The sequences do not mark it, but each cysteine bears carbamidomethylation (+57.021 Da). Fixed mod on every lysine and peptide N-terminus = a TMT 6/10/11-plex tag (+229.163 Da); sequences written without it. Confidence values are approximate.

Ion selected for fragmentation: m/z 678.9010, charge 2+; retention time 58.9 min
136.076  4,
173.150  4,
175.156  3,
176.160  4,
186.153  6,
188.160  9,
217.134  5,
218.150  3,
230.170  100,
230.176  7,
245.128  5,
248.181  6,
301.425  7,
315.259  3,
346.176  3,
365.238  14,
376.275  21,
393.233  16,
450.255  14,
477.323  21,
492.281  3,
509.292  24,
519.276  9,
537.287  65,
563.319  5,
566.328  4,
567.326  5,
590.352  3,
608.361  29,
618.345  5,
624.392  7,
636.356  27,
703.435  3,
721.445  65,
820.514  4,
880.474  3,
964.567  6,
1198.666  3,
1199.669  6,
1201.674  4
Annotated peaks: 136.076 [Imm-Y], 217.134 [internal-PF-CO], 230.170 [intact tag], 245.128 [internal-PF], 346.176 [internal-PFT], 365.238 [a1], 376.275 [y1], 393.233 [b1], 450.255 [b2], 477.323 [y2], 509.292 [a3], 519.276 [b3-H2O], 537.287 [b3], 608.361 [a4], 618.345 [b4-H2O], 624.392 [y3], 636.356 [b4], 703.435 [y4-H2O], 721.445 [y4], 820.514 [y5], 880.474 [b6], 964.567 [y7]
Ranked matches:
1. YGSVPFTK - 99%
Modified residues: only the fixed ones; Formula: C59[13C]8H103N11[15N]2O16; Bond coverage: 7 of 7; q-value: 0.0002; Precursor neutral mass: 1355.787 Da; Order taken from the database: none

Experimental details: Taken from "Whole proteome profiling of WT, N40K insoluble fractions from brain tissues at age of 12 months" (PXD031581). The sample comes from Mus musculus. Hippocampus extracted with RIPA; insoluble pellet in 8 M urea/2% SDS, in-gel digestion, TMT labeling, basic pH RP-HPLC into 80 fractions, 2.5 h C18 nanoLC gradient, Q Exactive HF data-dependent MS/MS. Sample conditions: run type: fraction series; material: hippocampus; time: 12 months of age; extract: RIPA-insoluble fraction (8 M urea, 2% SDS); tmt mix: wild type and N40K transgenic; fraction: 25. Protease: trypsin. Tandem mass spectra were obtained on Q Exactive HF by means of HCD fragmentation.